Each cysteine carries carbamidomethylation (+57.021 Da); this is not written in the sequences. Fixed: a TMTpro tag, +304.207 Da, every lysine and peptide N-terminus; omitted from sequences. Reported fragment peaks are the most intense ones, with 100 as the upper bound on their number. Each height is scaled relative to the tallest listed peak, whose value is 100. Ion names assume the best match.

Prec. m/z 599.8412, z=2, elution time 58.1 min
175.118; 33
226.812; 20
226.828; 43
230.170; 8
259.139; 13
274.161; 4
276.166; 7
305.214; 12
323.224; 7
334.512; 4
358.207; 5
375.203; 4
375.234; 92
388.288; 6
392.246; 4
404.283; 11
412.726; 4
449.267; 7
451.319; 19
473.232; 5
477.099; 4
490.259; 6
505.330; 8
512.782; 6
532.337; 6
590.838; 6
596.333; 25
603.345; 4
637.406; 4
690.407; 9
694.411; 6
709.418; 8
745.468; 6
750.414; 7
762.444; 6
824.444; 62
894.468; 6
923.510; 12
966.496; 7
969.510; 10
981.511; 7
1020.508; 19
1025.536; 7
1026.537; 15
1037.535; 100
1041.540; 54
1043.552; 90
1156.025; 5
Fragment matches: 175.12 -> y1, 259.14 -> y2-NH3, 276.17 -> y2, 305.21 -> cleaved tag, 358.21 -> y3-NH3, 375.23 -> y3, 449.27 -> b2, 473.23 -> y4-NH3, 490.26 -> y4, 590.84 -> prec-H2O(2+), 596.33 -> b3, 603.35 -> y5, 709.42 -> b4, 750.41 -> y6, 824.44 -> b5, 923.51 -> b6
Match: GSFIDVTR
How sure: near certain, 99%
Molecular formula: C47[13C]7H88N12[15N]2O16
Calculated monoisotopic mass: 1197.6678 Da
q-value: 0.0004
Observed mass: 1197.668 Da
Residues whose order the peaks leave open: G1-S2

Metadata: Enzymatic digestion was performed using trypsin. MS/MS acquired on Orbitrap Fusion Lumos.